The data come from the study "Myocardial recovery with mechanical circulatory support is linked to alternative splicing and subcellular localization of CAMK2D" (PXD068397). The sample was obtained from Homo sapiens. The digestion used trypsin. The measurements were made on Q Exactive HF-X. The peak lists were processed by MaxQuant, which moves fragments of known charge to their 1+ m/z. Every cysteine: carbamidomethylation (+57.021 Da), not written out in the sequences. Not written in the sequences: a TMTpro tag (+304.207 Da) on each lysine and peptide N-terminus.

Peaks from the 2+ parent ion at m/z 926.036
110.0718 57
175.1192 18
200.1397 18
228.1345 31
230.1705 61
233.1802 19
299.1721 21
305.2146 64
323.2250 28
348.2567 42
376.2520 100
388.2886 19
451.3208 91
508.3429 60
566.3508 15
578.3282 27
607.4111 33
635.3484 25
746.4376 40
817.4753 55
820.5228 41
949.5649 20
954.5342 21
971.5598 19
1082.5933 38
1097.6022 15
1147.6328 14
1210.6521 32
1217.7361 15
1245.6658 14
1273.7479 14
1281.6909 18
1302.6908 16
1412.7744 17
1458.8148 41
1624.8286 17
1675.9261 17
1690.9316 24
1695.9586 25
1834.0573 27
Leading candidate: AW(ox)GPGLEGGVVGK [highly likely, 90%]
Modifications: oxidation on W2
Elemental formula: C72[13C]14H137N17[15N]4O23
Monoisotopic mass: 1850.0547 Da
Backbone bonds with an ion: 8 of 12
Observed mass: 1850.057 Da
Order not fixed by the main ion series: P4-L6, G8-V10
Peak annotations:
| m/z | ion |
|---|---|
| 376.2520 | b1 |
| 451.3208 | y1 |
| 305.2146 | tag ion |
| 508.3429 | y2 |
| 348.2567 | a1 |
| 820.5228 | y6 |
| 607.4111 | y3 |
| 578.3282 | b2 |
| 635.3484 | b3 |
| 949.5649 | y7 |
| 1273.7479 | y11 |